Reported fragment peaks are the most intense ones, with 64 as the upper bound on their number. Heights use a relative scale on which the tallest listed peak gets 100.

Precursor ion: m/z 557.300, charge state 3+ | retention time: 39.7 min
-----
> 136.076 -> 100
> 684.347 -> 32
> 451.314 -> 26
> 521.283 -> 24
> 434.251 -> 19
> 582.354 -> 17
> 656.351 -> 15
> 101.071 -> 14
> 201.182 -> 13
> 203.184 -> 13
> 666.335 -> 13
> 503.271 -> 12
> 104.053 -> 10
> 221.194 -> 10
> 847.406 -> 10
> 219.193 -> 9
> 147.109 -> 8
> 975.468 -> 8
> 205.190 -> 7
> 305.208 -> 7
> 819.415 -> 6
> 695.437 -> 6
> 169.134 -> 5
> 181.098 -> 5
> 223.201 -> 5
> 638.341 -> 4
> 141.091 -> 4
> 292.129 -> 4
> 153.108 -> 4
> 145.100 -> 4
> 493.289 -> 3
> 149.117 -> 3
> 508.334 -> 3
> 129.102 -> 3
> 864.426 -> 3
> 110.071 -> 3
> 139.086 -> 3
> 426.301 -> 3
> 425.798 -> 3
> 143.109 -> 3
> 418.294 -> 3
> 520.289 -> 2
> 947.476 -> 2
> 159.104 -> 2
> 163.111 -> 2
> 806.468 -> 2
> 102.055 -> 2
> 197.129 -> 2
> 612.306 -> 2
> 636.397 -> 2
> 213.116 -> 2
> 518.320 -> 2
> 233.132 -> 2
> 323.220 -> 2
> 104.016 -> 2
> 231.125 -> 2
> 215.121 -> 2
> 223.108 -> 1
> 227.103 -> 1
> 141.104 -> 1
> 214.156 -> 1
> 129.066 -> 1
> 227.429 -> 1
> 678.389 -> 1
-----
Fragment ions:
136.076  Y immonium
684.347  b3
451.314  y1
521.283  b2
434.251  b1
582.354  y2
656.351  a3
101.071  Q immonium
666.335  b3-H2O
503.271  b2-H2O
104.053  M immonium
847.406  b4
975.468  b5
305.208  whole tag
819.415  a4
695.437  y3
292.129  internal-YQ
493.289  a2
947.476  a5
806.468  y4-NH3
102.055  E immonium
Possible identities:
  (itraq8)-ESYYQLMK(itraq8), probability 90%
Molecular formula: C62[13C]14H120N16[15N]2O21S | Monoisotopic mass: 1668.9007 Da | Matched intensity: 68% | Bonds covered: 7 of 7 | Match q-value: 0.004 | Precursor neutral mass: 1668.878 Da | Residues the ladder does not order: none

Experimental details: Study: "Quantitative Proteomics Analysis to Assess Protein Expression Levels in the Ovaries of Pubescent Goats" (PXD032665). The origin of the sample is Capra hircus. Protease used: trypsin. The instrument was Q Exactive HF.